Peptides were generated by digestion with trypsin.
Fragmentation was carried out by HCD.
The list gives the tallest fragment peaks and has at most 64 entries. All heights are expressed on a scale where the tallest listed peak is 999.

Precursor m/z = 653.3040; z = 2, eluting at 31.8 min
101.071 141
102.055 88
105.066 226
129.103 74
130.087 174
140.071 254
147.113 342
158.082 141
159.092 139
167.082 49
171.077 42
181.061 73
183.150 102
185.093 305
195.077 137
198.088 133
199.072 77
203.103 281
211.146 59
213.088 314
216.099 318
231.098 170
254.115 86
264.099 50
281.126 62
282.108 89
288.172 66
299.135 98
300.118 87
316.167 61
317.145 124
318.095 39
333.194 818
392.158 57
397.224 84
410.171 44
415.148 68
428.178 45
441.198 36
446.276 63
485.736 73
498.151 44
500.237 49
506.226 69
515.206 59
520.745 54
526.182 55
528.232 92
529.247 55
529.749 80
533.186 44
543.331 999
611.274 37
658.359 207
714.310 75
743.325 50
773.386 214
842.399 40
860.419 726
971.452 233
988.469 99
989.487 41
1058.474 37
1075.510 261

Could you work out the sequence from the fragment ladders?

The uncharged mass of the precursor at m/z 653.3040 (2+) is 1304.593 Da.

y ions in order from the C-terminus, measured from water plus a proton (19.018):
y1 147.113: +128.095 = K
y2 333.194: +186.081 = W
y3 446.276: +113.082 = L/I
y4 543.331: +97.055 = P
y5 658.359: +115.028 = D
y6 773.386: +115.027 = D
y7 860.419: +87.033 = S
y8 988.469: +128.050 = Q
y9 1075.510: +87.041 = S
Mass difference, last y ion to MH+: 230.09 = possibly E + T, or M + V (order not shown)

These singly charged ions give only part of the sequence: [gap 230.09]SQSDDPLWK. Leu and Ile weigh the same, so both are written L.

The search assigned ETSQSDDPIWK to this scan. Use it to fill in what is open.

ET accounts for the 230.09 gap (calc. 230.090).
Peptide mass: 1304.588 Da (calculated).

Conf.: confident
Fragment annotation: 101.071 = imm. Q, 102.055 = a1, 129.103 = y1-H2O, 130.087 = y1-NH3, 147.113 = y1, 159.092 = imm. W, 183.150 = internal PI-CO, 198.088 = internal SQ-H2O, 203.103 = a2, 211.146 = internal PI, 213.088 = b2-H2O, 216.099 = internal SQ, 231.098 = b2, 299.135 = internal TSQ-H2O, 300.118 = b3-H2O, 316.167 = y2-NH3, 317.145 = internal TSQ, 318.095 = internal SDD, 333.194 = y2, 397.224 = internal PIW, 415.148 = internal SDDP, 428.178 = b4-H2O, 441.198 = internal DDPI, 446.276 = y3, 485.736 = y8-H2O++, 529.749 = y9-NH3++, 543.331 = y4, 658.359 = y5, 773.386 = y6, 860.419 = y7, 971.452 = y8-NH3, 988.469 = y8, 1058.474 = y9-NH3, 1075.510 = y9